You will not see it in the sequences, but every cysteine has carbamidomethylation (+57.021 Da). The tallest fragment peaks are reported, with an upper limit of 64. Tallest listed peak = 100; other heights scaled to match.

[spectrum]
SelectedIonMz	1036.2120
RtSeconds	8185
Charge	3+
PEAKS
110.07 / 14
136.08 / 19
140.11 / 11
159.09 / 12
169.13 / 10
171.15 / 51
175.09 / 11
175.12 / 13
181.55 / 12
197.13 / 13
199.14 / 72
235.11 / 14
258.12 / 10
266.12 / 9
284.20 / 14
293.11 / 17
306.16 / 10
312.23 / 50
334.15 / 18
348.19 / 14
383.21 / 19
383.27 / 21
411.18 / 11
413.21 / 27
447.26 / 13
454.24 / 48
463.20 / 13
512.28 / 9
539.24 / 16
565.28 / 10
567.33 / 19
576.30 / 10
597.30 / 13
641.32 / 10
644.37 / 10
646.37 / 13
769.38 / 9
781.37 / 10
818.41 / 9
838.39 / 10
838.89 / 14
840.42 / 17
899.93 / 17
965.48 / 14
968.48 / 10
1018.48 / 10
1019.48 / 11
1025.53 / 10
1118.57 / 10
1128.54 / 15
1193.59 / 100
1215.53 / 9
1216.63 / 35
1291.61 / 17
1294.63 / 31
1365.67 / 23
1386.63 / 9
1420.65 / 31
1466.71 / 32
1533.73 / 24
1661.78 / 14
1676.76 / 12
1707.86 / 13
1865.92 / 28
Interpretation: VVLAYEPVWAIGTGK[+56.0262]TATPQQAQEVHEK (prob. 0.90)
Molecular formula: C141H220N36O43
Precursor mass error: +0.2 ppm
Explained intensity: 67%
Source protein: Triosephosphate isomerase (TPI1, P60174)
Measured neutral mass: 3105.614 Da
Order taken from the database: Y5-E6, P7-V8, A10-I11, G12-T13, G14-K15, P19-Q20, H26-K28
Identified fragments: 1193.59 -> y10, 199.14 -> b2, 171.15 -> a2, 312.23 -> b3, 454.24 -> internal-PVWA, 1216.63 -> y22++, 1466.71 -> y13, 1294.63 -> y11, 1865.92 -> y17, 413.21 -> y3, 1365.67 -> y12, 383.27 -> b4, 383.21 -> internal-PVW, 567.33 -> internal-PVWAI, 136.08 -> immonium Y, 840.42 -> y7, 293.11 -> internal-YE, 235.11 -> internal-AY, 348.19 -> internal-LAY, 284.20 -> internal-VLA, 110.07 -> immonium H, 197.13 -> internal-PV, 597.30 -> y10++, 447.26 -> internal-VLAY, 1707.86 -> y15, 159.09 -> immonium W, 258.12 -> internal-WA, 1118.57 -> y20++, 968.48 -> y8, 641.32 -> y5, 169.13 -> internal-PV-CO, 1025.53 -> y19++, 512.28 -> y4, 769.38 -> y6

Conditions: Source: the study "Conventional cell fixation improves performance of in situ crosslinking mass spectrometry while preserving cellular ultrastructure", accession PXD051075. The study's record names Escherichia coli and Homo sapiens. Recorded for this sample: strain: A549; material: cells; treatment: no fixation; dose: 1 mM labeling reagent; time: 30 min labeling; medium: Ham's F-12K with 10% FBS. The digestion used trypsin. Instrument = Orbitrap Eclipse; fragmentation = HCD.